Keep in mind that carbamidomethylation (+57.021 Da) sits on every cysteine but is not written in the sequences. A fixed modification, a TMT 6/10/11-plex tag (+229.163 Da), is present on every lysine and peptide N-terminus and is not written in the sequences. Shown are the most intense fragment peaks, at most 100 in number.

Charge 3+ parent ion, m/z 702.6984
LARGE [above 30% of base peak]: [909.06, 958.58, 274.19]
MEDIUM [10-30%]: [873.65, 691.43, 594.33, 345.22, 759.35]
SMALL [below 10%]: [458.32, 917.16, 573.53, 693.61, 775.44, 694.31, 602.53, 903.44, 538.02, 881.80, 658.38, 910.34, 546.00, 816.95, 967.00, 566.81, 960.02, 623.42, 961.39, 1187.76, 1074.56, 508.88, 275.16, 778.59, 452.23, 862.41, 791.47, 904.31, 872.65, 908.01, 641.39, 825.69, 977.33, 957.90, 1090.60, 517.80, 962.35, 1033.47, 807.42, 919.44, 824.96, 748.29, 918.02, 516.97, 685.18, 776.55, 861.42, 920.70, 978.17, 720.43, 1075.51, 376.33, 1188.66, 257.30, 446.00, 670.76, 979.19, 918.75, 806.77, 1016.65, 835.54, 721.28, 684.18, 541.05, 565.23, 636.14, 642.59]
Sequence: MLDDAGELIQAM[Oxidation]DLAVR
Certainty: medium
Alternatives: M[Oxidation]LDDAGELIQAMDLAVR (very low)
Too few site-determining ions to place the modification firmly.
Observed mass: 2105.073 Da
Peak assignments (best match): 274.19 is y2 | 345.22 is y3 | 458.32 is y4 | 538.02 is b8(2+) | 573.53 is y10(2+) | 594.33 is b9(2+) | 658.38 is b10(2+) | 693.61 is y13-17(2+) or b11(2+) | 759.35 is y14(2+) | 775.44 is b5 | 776.55 is b5 13C | 791.47 is y7 | 816.95 is y15(2+) | 873.65 is y16(2+) | 908.01 is b15-18(2+) | 917.16 is b15(2+) | 961.39 is b7 | 962.35 is b7 13C | 1074.56 is b8 | 1075.51 is b8 13C | 1187.76 is b9 | 1188.66 is b9 13C

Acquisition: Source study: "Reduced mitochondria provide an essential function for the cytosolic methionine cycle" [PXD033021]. The sample derives from Paratrimastix pyriformis. Sample conditions: material: cells; tmt channels: differential centrifugation subcellular fractions (LOPIT). Peptides were generated by digestion with trypsin. These are CID spectra acquired on Orbitrap Fusion. Fragment tolerance: 0.5 m/z.